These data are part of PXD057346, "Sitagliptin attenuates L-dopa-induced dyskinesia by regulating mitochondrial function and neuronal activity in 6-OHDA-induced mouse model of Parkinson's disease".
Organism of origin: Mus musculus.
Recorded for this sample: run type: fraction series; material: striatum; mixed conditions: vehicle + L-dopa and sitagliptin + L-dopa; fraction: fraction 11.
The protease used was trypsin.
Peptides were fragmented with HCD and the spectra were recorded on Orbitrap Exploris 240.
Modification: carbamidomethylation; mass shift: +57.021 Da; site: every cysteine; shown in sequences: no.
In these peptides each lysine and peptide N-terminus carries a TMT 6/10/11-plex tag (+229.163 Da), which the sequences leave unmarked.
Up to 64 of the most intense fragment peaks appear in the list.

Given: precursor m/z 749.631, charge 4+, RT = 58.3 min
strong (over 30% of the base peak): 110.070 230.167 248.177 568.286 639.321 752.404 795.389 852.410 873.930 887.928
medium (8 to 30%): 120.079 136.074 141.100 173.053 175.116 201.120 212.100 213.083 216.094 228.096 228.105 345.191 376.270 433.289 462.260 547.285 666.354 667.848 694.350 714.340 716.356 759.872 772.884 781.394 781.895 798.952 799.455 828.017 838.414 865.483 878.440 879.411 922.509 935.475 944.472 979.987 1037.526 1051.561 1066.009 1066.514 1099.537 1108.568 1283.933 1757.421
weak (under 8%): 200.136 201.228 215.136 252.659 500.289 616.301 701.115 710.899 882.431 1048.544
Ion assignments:
175.116  y1
568.286  y6
639.321  y7
752.404  y8
865.483  y9
922.509  y10
1037.526  y11
1108.568  y12
345.191  b1
716.356  b11(2+)
759.872  b12(2+)
795.389  b13(2+)
852.410  b14(2+)
887.928  b15(2+)
944.472  b16(2+)
979.987  b17(2+)
1066.009  b19(2+)
616.301  b4-H2O
879.411  b15-NH3(2+)
173.053  internal N(deam)G
215.136  internal TI
110.070  Imm-H
230.167  tag ion
1066.514  b19(2+) isotope
Rank 1: DTSTIGQERVDSANALAN(deam)GLIAGGHAAR - 98%
Mods: deamidation on N18; Formula: C121[13C]4H208N39[15N]O45; Monoisotopic mass: 2994.5322 Da; Bond coverage: 14 of 27